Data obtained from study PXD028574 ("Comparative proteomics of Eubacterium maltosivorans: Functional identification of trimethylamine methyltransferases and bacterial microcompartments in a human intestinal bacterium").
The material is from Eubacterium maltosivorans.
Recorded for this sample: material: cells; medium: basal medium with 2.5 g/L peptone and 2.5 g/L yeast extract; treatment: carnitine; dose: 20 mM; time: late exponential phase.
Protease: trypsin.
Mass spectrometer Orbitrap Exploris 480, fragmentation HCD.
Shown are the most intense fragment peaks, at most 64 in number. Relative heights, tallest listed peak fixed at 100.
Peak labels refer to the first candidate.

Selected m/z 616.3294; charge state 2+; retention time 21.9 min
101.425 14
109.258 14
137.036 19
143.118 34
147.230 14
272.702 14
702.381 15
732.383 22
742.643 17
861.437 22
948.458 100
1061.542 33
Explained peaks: 143.118 = a2, 732.383 = y6, 861.437 = y7, 948.458 = y8, 1061.542 = y9
Sequence: GIISEEEVISR
How sure: 90%
Mass error: -1.1 ppm
Intensity explained: 66%
Bond coverage: 4 of 10
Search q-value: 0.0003
From protein: Linear primary-alkylsulfatase (CPZ25_003235, A0A4P9C6Q5)
Residues: 192-202
Taxon: Eubacterium maltosivorans